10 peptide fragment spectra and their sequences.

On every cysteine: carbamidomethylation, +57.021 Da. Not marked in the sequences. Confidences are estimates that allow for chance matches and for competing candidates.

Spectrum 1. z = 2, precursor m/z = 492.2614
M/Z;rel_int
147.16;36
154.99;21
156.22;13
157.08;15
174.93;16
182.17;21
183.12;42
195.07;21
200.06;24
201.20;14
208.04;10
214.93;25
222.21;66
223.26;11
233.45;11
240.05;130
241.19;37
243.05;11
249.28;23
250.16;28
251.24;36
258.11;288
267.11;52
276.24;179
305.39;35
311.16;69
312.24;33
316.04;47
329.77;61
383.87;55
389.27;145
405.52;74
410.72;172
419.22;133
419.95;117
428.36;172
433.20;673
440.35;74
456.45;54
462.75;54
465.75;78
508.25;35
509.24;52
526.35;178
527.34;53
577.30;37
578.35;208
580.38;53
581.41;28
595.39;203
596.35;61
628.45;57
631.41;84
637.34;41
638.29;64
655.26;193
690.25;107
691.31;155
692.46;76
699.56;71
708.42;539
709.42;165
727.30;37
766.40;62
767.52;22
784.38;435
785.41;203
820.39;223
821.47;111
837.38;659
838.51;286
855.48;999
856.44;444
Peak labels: 147.16 [y1], 276.24 [y2], 389.27 [y3], 526.35 [y4], 655.26 [y5], 784.38 [y6], 855.48 [y7], 428.36 [y7++], 595.39 [b5], 708.42 [b6], 837.38 [b7], 258.11 [y2-H2O], 508.25 [y4-H2O], 637.34 [y5-H2O], 766.40 [y6-H2O], 182.17 [b2-H2O], 183.12 [b2-NH3], 311.16 [b3-H2O], 440.35 [b4-H2O], 577.30 [b5-H2O], 578.35 [b5-NH3], 691.31 [b6-NH3], 820.39 [b7-NH3], 419.22 [b7++ or y7-H2O++], 527.34 [y4 isotope], 596.35 [b5 isotope], 692.46 [b6-NH3 isotope], 709.42 [b6 isotope], 767.52 [y6-H2O isotope], 785.41 [y6 isotope], 821.47 [b7-NH3 isotope], 838.51 [b7 isotope], 856.44 [y7 isotope]
Matches: {"KAEEHIEK": "99%"}
Cleavages seen: 7 of 7
Taxon: Bacillus subtilis
Observed mass: 982.508 Da

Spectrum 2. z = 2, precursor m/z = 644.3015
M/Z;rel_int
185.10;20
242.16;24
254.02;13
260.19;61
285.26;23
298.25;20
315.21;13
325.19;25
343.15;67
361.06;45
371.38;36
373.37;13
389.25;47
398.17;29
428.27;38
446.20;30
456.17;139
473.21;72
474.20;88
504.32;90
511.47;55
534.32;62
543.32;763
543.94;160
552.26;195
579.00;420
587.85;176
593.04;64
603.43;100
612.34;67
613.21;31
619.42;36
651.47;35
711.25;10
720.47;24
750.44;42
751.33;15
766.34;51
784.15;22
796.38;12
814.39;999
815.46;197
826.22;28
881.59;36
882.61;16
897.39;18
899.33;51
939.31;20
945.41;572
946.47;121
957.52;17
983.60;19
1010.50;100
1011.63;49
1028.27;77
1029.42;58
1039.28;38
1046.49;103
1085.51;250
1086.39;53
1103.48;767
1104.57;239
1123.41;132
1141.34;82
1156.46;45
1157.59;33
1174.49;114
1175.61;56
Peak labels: 260.19 [y2], 389.25 [y3], 504.32 [y4], 814.39 [y6], 945.41 [y7], 473.21 [y7++], 1046.49 [y8], 1103.48 [y9], 552.26 [y9++], 1174.49 [y10], 587.85 [y10++], 185.10 [b2], 343.15 [b4], 474.20 [b5], 899.33 [b8], 1141.34 [b10], 796.38 [y6-H2O], 1085.51 [y9-H2O], 543.32 [y9-H2O++], 1156.46 [y10-H2O], 579.00 [y10-H2O++], 325.19 [b4-H2O], 456.17 [b5-H2O], 619.42 [b6-H2O], 766.34 [b7-H2O], 1010.50 [b9-H2O], 1123.41 [b10-H2O], 446.20 [a5], 815.46 [y6 isotope], 946.47 [y7 isotope], 1011.63 [b9-H2O isotope], 1104.57 [y9 isotope], 1157.59 [y10-H2O isotope], 1175.61 [y10 isotope]
Matches: {"IAGTMYM(+15.99)DEIK": "99%"}
Cleavages seen: 9 of 10
Taxon: Bacillus subtilis
Observed mass: 1286.588 Da

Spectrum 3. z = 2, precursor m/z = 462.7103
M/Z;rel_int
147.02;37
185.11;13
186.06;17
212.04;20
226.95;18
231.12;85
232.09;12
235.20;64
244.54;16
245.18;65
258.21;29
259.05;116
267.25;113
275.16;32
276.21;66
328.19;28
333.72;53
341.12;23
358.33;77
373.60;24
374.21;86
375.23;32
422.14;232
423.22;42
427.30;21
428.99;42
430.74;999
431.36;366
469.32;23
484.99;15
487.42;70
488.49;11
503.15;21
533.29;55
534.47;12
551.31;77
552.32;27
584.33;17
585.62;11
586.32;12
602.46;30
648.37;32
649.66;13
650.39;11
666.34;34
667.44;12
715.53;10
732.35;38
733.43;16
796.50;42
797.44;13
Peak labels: 147.02 [y1], 275.16 [y2], 422.14 [y3], 551.31 [y4], 276.21 [y4++], 666.34 [y5], 333.72 [y5++], 259.05 [b2], 374.21 [b3], 503.15 [b4], 258.21 [y2-NH3], 533.29 [y4-H2O], 267.25 [y4-H2O++], 648.37 [y5-H2O], 231.12 [a2], 423.22 [y3 isotope], 534.47 [y4-H2O isotope], 552.32 [y4 isotope], 667.44 [y5 isotope]
Matches: {"(-17.03)-QFDEM(+15.99)KK": "99%"}
Cleavages seen: 5 of 6
Taxon: Bacillus subtilis
Observed mass: 923.406 Da

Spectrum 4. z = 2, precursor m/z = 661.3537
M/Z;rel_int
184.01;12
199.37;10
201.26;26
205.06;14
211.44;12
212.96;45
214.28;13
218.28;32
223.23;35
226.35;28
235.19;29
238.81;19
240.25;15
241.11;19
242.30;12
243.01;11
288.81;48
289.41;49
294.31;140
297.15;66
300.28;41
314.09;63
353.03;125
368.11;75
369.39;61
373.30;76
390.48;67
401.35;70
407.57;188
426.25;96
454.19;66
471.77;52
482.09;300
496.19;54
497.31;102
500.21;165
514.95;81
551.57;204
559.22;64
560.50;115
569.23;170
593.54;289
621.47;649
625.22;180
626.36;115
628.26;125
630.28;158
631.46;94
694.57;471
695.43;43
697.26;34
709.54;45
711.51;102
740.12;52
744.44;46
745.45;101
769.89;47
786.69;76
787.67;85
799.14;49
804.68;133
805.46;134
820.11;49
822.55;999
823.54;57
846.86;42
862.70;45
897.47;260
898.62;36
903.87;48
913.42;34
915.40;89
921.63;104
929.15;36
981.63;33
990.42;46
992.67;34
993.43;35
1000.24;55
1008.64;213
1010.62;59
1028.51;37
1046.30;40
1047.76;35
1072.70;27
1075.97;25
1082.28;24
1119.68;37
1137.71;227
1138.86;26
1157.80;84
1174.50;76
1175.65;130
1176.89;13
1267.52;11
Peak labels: 294.31 [y2], 407.57 [y3], 593.54 [y5], 694.57 [y6], 822.55 [y7], 921.63 [y8], 1008.64 [y9], 1137.71 [y10], 401.35 [b4], 500.21 [b5], 628.26 [b6], 786.69 [b8], 915.40 [b9], 1028.51 [b10], 1175.65 [b11], 805.46 [y7-NH3], 1119.68 [y10-H2O], 560.50 [y10-H2O++], 711.51 [b7-H2O], 897.47 [b9-H2O], 1010.62 [b10-H2O], 1157.80 [b11-H2O], 373.30 [a4], 695.43 [y6 isotope], 823.54 [y7 isotope], 1138.86 [y10 isotope]
Matches: {"LAESVQTGEIFK": "99%"}
Cleavages seen: 10 of 11
Taxon: Bacillus subtilis
Observed mass: 1320.693 Da

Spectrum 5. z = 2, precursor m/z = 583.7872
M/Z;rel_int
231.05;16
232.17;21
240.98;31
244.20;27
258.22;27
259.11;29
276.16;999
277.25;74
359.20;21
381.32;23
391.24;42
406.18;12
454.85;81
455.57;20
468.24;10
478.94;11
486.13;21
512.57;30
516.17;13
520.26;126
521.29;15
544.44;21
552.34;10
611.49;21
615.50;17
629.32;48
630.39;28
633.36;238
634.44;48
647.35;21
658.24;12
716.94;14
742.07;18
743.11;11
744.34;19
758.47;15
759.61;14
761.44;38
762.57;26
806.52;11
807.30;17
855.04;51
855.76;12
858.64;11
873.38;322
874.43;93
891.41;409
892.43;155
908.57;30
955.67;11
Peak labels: 276.16 [y2], 391.24 [y3], 520.26 [y4], 633.36 [y5], 761.44 [y6], 381.32 [y6++], 908.57 [y7], 454.85 [y7++], 647.35 [b5], 891.41 [b7], 258.22 [y2-H2O], 240.98 [b2-H2O], 629.32 [b5-H2O], 873.38 [b7-H2O], 521.29 [y4 isotope], 634.44 [y5 isotope], 892.43 [b7 isotope]
Matches: {"EEFKIEDTR": "99%"}
Cleavages seen: 6 of 8
Taxon: Bacillus subtilis
Observed mass: 1165.560 Da

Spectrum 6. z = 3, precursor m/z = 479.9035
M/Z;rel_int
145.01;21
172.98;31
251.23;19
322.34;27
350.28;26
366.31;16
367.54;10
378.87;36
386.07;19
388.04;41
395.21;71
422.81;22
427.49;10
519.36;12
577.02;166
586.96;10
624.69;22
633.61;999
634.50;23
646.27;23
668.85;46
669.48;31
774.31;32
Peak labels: 577.02 [y9++], 633.61 [y10++], 422.81 [y10+++], 668.85 [y11++], 172.98 [b2], 646.27 [b11++], 145.01 [a2]
Matches: {"TAIDREENQFSK": "90%"}
Cleavages seen: 4 of 11
Taxon: Bacillus subtilis
Observed mass: 1436.689 Da

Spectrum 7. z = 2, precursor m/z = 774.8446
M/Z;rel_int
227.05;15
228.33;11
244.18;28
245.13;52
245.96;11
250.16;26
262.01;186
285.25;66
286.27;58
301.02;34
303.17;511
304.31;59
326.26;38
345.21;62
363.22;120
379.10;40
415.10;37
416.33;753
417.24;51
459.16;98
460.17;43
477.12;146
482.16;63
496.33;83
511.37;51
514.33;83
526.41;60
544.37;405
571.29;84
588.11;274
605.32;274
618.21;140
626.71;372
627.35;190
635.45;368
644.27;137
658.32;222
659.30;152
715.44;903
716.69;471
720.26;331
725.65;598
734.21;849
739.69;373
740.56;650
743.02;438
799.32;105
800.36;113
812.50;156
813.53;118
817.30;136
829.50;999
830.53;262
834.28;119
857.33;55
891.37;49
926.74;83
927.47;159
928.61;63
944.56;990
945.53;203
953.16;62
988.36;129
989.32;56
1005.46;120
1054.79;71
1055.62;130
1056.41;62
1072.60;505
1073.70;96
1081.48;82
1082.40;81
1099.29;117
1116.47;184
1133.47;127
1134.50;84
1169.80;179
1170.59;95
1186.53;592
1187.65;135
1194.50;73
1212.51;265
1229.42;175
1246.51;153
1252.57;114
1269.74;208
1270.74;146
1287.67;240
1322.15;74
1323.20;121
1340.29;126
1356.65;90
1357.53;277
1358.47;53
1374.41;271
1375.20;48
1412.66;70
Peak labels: 303.17 [y2], 416.33 [y3], 544.37 [y4], 658.32 [y5], 715.44 [y6], 829.50 [y7], 944.56 [y8], 1072.60 [y9], 1186.53 [y10], 1287.67 [y11], 644.27 [y11++], 262.01 [b2], 363.22 [b3], 477.12 [b4], 605.32 [b5], 720.26 [b6], 834.28 [b7], 891.37 [b8], 1005.46 [b9], 1133.47 [b10], 1246.51 [b11], 285.25 [y2-H2O], 526.41 [y4-H2O], 812.50 [y7-NH3], 927.47 [y8-NH3], 244.18 [b2-H2O], 245.13 [b2-NH3], 345.21 [b3-H2O], 459.16 [b4-H2O], 817.30 [b7-NH3], 988.36 [b9-NH3], 1116.47 [b10-NH3], 1356.65 [b12-H2O], 1357.53 [b12-NH3], 417.24 [y3 isotope], 830.53 [y7 isotope], 928.61 [y8-NH3 isotope], 945.53 [y8 isotope], 989.32 [b9-NH3 isotope], 1073.70 [y9 isotope], 1134.50 [b10 isotope], 1187.65 [y10 isotope], 1358.47 [b12-NH3 isotope]
Matches: {"M(+15.99)NTNQDNGNQLQR": "99%"}
Cleavages seen: 10 of 12
Taxon: Bacillus subtilis
Observed mass: 1547.675 Da

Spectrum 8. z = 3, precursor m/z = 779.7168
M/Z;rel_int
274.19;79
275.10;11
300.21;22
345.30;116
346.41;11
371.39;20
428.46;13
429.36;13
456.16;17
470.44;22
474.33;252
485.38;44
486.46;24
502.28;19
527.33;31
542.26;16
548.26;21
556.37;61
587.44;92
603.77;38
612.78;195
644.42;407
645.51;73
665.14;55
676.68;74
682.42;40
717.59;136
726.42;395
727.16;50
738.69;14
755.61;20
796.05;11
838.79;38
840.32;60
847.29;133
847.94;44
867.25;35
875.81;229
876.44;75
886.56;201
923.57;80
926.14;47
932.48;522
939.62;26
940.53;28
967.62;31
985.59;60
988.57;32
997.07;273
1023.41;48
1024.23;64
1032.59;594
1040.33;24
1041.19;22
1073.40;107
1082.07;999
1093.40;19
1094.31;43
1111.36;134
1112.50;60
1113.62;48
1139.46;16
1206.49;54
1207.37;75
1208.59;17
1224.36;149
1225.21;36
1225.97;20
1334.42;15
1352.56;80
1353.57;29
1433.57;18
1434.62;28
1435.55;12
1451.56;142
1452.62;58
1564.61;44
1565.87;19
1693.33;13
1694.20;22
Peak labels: 274.19 [y2], 345.30 [y3], 474.33 [y4], 587.44 [y5], 644.42 [y6], 886.56 [y8], 985.59 [y9], 682.42 [b5], 1040.33 [b8], 1111.36 [b9], 1224.36 [b10], 612.78 [b10++], 1352.56 [b11], 1451.56 [b12], 726.42 [b12++], 1564.61 [b13], 847.29 [b14++], 875.81 [b15++], 932.48 [b16++], 997.07 [b17++], 1032.59 [b18++], 1082.07 [b19++], 1206.49 [b10-H2O], 603.77 [b10-H2O++], 1434.62 [b12-NH3], 717.59 [b12-H2O++], 923.57 [b16-H2O++], 645.51 [y6 isotope], 1112.50 [b9 isotope], 1225.21 [b10 isotope], 1353.57 [b11 isotope], 1435.55 [b12-NH3 isotope], 1452.62 [b12 isotope]
Matches: {"QQFDYNEDAIQVLEGLEAVR": "99%"}
Cleavages seen: 13 of 19
Taxon: Bacillus subtilis
Observed mass: 2336.129 Da

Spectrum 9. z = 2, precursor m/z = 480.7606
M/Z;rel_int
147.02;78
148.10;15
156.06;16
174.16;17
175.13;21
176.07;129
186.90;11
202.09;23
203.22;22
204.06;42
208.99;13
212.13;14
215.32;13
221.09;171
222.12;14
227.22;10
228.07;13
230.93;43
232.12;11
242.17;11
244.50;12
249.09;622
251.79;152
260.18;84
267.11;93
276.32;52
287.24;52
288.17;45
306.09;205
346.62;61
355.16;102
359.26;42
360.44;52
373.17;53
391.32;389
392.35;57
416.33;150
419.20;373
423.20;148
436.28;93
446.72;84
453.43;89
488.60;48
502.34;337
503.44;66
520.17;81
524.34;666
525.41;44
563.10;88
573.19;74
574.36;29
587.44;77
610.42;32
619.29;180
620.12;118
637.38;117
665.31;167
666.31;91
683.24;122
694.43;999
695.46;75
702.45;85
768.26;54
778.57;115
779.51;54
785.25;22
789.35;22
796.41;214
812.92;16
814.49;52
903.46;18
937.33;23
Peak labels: 147.02 [y1], 260.18 [y2], 423.20 [y3], 524.34 [y4], 637.38 [y5], 694.43 [y6], 416.33 [y7++], 267.11 [b2], 619.29 [y5-H2O], 249.09 [b2-H2O], 306.09 [b3-H2O], 419.20 [b4-H2O], 520.17 [b5-H2O], 683.24 [b6-H2O], 796.41 [b7-H2O], 525.41 [y4 isotope], 695.46 [y6 isotope]
Matches: {"EHGITYIK": "99%"}
Cleavages seen: 7 of 7
Taxon: Bacillus subtilis
Observed mass: 959.507 Da

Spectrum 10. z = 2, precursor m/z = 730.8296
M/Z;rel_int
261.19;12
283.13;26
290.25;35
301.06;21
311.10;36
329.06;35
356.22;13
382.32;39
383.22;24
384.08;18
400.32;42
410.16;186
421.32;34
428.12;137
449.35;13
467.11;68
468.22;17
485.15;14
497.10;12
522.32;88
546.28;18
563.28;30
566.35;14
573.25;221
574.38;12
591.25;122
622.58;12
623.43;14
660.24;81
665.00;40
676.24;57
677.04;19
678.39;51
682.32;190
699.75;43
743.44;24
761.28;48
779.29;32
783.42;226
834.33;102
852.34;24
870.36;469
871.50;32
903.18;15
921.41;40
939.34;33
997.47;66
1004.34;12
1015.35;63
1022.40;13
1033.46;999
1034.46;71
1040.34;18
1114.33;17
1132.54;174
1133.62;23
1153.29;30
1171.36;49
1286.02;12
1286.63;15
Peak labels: 290.25 [y2], 421.32 [y3], 522.32 [y4], 682.32 [y5], 783.42 [y6], 870.36 [y7], 1033.46 [y8], 1132.54 [y9], 428.12 [b5], 591.25 [b6], 678.39 [b7], 779.29 [b8], 939.34 [b9], 852.34 [y7-H2O], 1015.35 [y8-H2O], 311.10 [b4-H2O], 410.16 [b5-H2O], 573.25 [b6-H2O], 660.24 [b7-H2O], 921.41 [b9-H2O], 400.32 [a5], 563.28 [a6], 574.38 [b6-H2O isotope], 871.50 [y7 isotope], 1034.46 [y8 isotope], 1133.62 [y9 isotope]
Matches: {"GGTLVYSTCTMDR": "99%"}
Cleavages seen: 8 of 12
Taxon: Bacillus subtilis
Observed mass: 1459.645 Da

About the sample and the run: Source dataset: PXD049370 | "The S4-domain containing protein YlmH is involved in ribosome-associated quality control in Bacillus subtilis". Organism: Bacillus subtilis subsp. subtilis str. 168. The study looks for new ribosome rescue factors in Bacillus subtilis and identifies YlmH as a ribosome-associated quality control factor. Proteomics of anti-FLAG pull-downs (YlmH-FLAG, other tagged proteins and an untagged control) confirmed that YlmH co-purifies with 50S ribosomal subunit proteins. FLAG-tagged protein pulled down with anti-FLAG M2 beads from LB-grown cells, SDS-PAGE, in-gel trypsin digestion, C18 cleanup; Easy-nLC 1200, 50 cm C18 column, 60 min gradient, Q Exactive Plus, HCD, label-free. Proteolysis was carried out with trypsin. Source instrument: Q Exactive Plus. Fragment tolerance: 0.5 m/z.